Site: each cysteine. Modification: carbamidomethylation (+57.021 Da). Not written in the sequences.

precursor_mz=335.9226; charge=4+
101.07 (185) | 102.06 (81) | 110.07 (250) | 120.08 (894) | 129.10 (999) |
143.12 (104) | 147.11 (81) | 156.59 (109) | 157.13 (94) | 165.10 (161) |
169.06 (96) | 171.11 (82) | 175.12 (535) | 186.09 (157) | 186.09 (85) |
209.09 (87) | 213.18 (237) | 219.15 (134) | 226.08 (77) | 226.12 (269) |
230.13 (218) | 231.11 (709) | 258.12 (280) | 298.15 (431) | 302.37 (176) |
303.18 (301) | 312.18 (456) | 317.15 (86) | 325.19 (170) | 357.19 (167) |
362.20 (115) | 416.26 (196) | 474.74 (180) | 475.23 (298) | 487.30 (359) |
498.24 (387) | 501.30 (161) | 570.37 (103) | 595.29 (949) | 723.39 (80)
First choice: QFVQDKPGEHR
P(correct): 0.99
PTMs: none
Elemental formula: C58H89N19O18
Precursor error: -1.5 ppm
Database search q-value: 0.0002
Observed mass: 1339.661 Da
Specificity: one end was not made by the enzyme
Order not fixed by the main ion series: Q1-D5, G8-E9
Annotation: 175.12 y1; 312.18 y2; 156.59 y2++; 498.24 y4; 595.29 y5; 298.15 y5++; 723.39 y6; 362.20 y6++; 474.74 y8-H2O++; 475.23 y8-NH3++; 258.12 b2-H2O; 357.19 b3-H2O; 101.07 a1; 102.06 imm(E); 110.07 imm(H); 120.08 imm(F)

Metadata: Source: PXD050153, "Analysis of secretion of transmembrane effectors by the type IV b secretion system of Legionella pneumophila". Species sampled: Legionella pneumophila. Proteolysis was carried out with trypsin. Setup: Q Exactive, HCD.